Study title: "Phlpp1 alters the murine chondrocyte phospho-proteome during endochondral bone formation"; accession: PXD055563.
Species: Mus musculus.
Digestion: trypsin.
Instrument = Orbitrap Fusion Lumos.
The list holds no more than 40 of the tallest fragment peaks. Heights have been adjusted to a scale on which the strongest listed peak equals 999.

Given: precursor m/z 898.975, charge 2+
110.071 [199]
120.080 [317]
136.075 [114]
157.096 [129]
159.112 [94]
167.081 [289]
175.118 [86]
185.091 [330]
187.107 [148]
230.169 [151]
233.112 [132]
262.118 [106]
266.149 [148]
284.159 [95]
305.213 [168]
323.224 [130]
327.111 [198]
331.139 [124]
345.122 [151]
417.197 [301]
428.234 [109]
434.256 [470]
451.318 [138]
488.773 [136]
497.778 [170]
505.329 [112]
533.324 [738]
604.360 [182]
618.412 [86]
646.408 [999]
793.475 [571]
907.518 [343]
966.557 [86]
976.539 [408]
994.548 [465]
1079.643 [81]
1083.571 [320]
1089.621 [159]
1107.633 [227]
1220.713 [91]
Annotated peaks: imm F 120.080, int. PS-CO 157.096, int. SV-CO 159.112, int. PS-H2O 167.081, int. PS 185.091, int. SV 187.107, y2+ 233.112, int. FN 262.118, int. PSV-H2O 266.149, int. PSV 284.159, cleaved tag 305.213, int. C(cam)PS-H2O 327.111, int. C(cam)PS 345.122, y4+ 417.197, b1+ 434.256, a2+ 505.329, b2+ 533.324, a3+ 618.412, b3+ 646.408, b4+ 793.475, b5+ 907.518, a6+ 966.557, b6-H2O+ 976.539, b6+ 994.548, a7+ 1079.643, b7-H2O+ 1089.621, b7+ 1107.633, b8+ 1220.713
Hits:
1. (tmtpro)-EVIFNSLLC(cam)PSVD	99%
Mods: a TMTpro tag on the N-terminus and carbamidomethylation on C9; Chemical formula: C74[13C]7H130N16[15N]2O25S; Matched intensity: 80%; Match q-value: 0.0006; Taxon: Bos taurus; Peptide ends: one end was not made by the enzyme